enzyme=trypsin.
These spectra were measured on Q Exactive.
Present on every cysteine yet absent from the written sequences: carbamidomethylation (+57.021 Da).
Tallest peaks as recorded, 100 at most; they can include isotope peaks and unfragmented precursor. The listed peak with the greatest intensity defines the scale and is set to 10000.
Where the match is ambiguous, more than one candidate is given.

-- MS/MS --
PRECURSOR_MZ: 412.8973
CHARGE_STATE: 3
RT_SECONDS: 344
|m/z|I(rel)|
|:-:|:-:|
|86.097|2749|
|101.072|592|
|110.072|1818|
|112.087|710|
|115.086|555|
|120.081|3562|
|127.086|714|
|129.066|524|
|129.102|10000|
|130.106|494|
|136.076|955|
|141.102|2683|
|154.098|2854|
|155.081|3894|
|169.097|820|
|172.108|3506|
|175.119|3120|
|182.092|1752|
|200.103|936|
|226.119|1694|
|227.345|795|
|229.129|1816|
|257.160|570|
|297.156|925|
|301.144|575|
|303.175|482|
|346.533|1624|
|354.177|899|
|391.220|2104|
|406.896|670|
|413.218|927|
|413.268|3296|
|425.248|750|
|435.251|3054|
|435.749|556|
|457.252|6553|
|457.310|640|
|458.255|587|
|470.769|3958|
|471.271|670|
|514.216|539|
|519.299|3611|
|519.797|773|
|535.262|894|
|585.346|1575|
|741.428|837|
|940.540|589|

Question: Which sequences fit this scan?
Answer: QAPAGAGVKPGQR
Reliability: near certain, 99%
Next best: none in contention

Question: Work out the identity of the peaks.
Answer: 175.119: y1 | 303.175: y2 | 457.252: y4 | 229.129: y4++ | 585.346: y5 | 435.251: y9++ | 940.540: y10 | 470.769: y10++ | 519.299: y11++ | 346.533: y11+++ | 200.103: b2 | 297.156: b3 | 182.092: b2-H2O | 535.262: b7-H2O | 101.072: a1 | 172.108: a2 | 406.896: p-H2O+++ | 127.086: PG-CO internal | 129.066: AG internal | 141.102: AP-CO internal | 155.081: PG internal | 169.097: AP internal | 226.119: PAG internal | 354.177: PAGAG internal | 112.087: Imm-R-NH3 | 435.749: y9++ 13C | 458.255: y4 13C | 471.271: y10++ 13C | 519.797: y11++ 13C